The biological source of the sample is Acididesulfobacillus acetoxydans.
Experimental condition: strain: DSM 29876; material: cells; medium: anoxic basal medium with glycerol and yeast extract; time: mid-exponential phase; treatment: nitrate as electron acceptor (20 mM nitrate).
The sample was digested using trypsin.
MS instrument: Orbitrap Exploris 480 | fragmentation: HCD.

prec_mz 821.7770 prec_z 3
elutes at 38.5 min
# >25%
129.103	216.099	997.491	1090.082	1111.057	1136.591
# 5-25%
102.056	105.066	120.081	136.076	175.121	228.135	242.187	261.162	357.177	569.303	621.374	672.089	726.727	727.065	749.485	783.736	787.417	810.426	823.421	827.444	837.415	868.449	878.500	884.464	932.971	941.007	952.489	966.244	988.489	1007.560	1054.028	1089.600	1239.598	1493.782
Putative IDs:
* EGVPSIINPYDAHALEEAIRLR [0.60]
Neutral mass: 2462.309 Da
Interpreted peaks: y1+ = 175.121; y14++ = 827.444; y15++ = 884.464; y16++ = 941.007; y19++ = 1089.600; y19+++ = 726.727; b8+ = 810.426; b12-NH3+ = 1239.598; b21-NH3++ = 1136.591; a1+ = 102.056; imm Y = 136.076; y19+++ isotope = 727.065